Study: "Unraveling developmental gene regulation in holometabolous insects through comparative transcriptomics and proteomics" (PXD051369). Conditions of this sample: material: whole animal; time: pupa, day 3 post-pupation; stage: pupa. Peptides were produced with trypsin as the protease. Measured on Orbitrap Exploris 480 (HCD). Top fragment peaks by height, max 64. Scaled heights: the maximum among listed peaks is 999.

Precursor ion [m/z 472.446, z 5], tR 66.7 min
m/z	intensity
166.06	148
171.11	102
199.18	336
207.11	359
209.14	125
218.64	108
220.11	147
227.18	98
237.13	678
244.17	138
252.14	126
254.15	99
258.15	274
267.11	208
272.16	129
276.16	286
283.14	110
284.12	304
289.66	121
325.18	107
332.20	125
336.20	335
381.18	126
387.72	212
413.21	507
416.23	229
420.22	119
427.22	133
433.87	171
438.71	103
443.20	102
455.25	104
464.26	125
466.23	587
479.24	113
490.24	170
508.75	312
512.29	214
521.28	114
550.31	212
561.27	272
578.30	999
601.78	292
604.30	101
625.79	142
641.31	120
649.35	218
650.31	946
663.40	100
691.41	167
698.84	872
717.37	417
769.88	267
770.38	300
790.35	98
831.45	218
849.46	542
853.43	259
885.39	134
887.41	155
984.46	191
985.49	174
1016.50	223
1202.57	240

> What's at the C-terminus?
Residue: lysine (K).

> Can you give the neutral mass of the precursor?
The expression (m/z − 1.00728) × 5 evaluates to 2357.194 Da.

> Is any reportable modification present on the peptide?
No, nothing to report.

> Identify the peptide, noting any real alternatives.
VHVQGGITGLPPGEYGFHVHEK [0.99]

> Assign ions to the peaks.
276.16 y2, 413.21 y3, 207.11 y3 2+, 512.29 y4, 649.35 y5, 325.18 y5 2+, 853.43 y7, 427.22 y7 2+, 1016.50 y8, 508.75 y8 2+, 1202.57 y10, 601.78 y10 2+, 650.31 y11 2+, 433.87 y11 3+, 698.84 y12 2+, 466.23 y12 3+, 237.13 b2, 336.20 b3, 464.26 b4, 521.28 b5, 578.30 b6, 289.66 b6 2+, 849.46 b9, 258.15 y2-H2O, 641.31 y11-H2O 2+, 387.72 b8-H2O 2+, 831.45 b9-H2O, 416.23 b9-H2O 2+, 209.14 a2, 550.31 a6, 171.11 internal GI, 252.14 internal PPG, 254.15 internal GIT-H2O, 267.11 internal HE, 272.16 internal GIT, 284.12 internal PGE, 381.18 internal PPGE

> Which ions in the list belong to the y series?
y2, y3, y4, y5, y7, y8, y10, y11 and y12.

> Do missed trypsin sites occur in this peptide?
The peptide contains none.

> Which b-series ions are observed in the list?
b2, b3, b4, b5, b6 and b9.

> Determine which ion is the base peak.
The annotation at m/z 578.30 is b6, which stands for the first 6 residues (VHVQGG), charge 1+.